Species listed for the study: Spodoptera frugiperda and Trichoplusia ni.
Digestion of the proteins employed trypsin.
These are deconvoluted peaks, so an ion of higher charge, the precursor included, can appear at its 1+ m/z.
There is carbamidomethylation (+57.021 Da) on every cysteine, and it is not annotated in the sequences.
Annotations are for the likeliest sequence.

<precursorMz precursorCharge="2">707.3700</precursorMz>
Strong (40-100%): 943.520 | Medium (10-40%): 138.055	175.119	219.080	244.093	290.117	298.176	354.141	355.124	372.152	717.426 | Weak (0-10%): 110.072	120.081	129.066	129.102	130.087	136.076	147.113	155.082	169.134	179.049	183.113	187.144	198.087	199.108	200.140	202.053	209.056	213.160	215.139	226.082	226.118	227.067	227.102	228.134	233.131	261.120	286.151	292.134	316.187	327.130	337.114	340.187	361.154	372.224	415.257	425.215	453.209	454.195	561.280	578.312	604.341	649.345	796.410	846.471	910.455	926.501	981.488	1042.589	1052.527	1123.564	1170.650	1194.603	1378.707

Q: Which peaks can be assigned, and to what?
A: 175.119 -> y1, 187.144 -> internal TI-CO, 199.108 -> internal PE-CO, 200.140 -> internal QV-CO, 215.139 -> internal TI, 226.082 -> b2-H2O, 227.067 -> b2-NH3, 227.102 -> internal PE, 228.134 -> internal QV, 244.093 -> b2, 286.151 -> y2-NH3, 340.187 -> internal PEL, 354.141 -> b3-H2O, 355.124 -> b3-NH3, 372.152 -> b3, 415.257 -> internal LSTI, 453.209 -> b4-H2O, 454.195 -> b4-NH3, 604.341 -> y5, 717.426 -> y6, 846.471 -> y7, 926.501 -> y8-NH3, 943.520 -> y8, 1042.589 -> y9, 1170.650 -> y10

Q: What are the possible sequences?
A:
#1 QDQVPELSTIQR (prob. 0.99)

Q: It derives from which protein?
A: SFRICE_000344 (LOC118277855, A0A2H1WPP5, Spodoptera frugiperda), residues 352 to 363.

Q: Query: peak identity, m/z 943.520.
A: Identity of m/z 943.520: y8 - the last 8 residues (PELSTIQR), charge 1+.